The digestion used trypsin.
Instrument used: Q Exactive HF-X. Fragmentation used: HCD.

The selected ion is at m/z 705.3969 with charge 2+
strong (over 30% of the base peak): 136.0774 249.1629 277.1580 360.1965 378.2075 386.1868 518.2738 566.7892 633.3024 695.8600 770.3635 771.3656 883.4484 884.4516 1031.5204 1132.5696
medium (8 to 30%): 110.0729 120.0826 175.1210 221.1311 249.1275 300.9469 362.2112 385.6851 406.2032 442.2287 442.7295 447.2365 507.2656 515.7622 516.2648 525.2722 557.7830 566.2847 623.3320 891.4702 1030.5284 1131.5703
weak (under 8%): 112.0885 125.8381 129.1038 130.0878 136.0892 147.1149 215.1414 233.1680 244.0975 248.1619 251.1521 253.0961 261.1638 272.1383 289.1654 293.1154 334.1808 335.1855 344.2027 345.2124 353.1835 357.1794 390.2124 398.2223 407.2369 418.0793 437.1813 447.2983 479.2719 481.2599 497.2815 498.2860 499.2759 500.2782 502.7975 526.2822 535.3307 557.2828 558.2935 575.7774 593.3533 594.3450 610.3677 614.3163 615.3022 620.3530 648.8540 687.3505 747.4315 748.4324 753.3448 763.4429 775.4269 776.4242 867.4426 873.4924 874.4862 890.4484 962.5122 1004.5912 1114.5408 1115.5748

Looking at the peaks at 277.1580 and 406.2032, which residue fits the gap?
They sit 129.0452 apart, and that matches glutamate (E) (residue mass 129.0426).

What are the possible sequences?
LYEIQLDKPYK
Est. probability: 0.99

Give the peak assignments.
* 129.1038 = y1-H2O
* 130.0878 = y1-NH3
* 136.0774 = imm(Y)
* 147.1149 = y1
* 249.1629 = a2
* 277.1580 = b2
* 357.1794 = QLD internal
* 378.2075 = a3
* 406.2032 = b3
* 407.2369 = y3
* 502.7975 = y8 2+
* 535.3307 = y4
* 623.3320 = b10-H2O 2+
* 648.8540 = y10 2+
* 763.4429 = y6
* 873.4924 = y7-H2O
* 874.4862 = y7-NH3
* 1004.5912 = y8

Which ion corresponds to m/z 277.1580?
m/z 277.1580: b2, the first 2 residues (LY), charge 1+.

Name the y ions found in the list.
y1, y3, y4, y6, y8 and y10.